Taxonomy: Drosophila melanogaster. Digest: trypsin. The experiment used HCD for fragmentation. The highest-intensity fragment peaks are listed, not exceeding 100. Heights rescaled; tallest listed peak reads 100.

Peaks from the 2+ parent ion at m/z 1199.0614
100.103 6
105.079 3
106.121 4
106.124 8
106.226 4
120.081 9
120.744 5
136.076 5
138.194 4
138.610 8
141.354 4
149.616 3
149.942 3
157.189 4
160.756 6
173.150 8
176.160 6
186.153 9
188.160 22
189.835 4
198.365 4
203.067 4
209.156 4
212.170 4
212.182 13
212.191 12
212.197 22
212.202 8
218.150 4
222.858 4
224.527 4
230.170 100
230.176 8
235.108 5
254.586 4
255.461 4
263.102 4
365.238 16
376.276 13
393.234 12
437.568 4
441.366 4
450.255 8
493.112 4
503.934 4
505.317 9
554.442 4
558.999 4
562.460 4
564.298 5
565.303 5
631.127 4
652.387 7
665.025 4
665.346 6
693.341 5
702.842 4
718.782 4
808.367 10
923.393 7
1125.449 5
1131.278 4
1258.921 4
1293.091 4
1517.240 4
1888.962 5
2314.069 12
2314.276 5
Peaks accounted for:
| m/z | ion |
|---|---|
| 376.276 | y1 |
| 505.317 | y2 |
| 652.387 | y3 |
| 393.234 | b1 |
| 450.255 | b2 |
| 564.298 | b3 |
| 693.341 | b4 |
| 808.367 | b5 |
| 923.393 | b6 |
| 1125.449 | b8 |
| 365.238 | a1 |
| 665.346 | a4 |
| 120.081 | imm F |
| 136.076 | imm Y |
| 230.170 | whole tag |
Best hit: [+229.1629]-YGNEDDSDTVDFSAFEK[+229.1629]
How sure: very strong, 99%
Calculated monoisotopic mass: 2396.1062 Da
Intensity explained: 41%
Cleavages seen: 10 of 16
Precursor neutral mass: 2396.108 Da
Order not fixed by the main ion series: S7-D8, T9-A14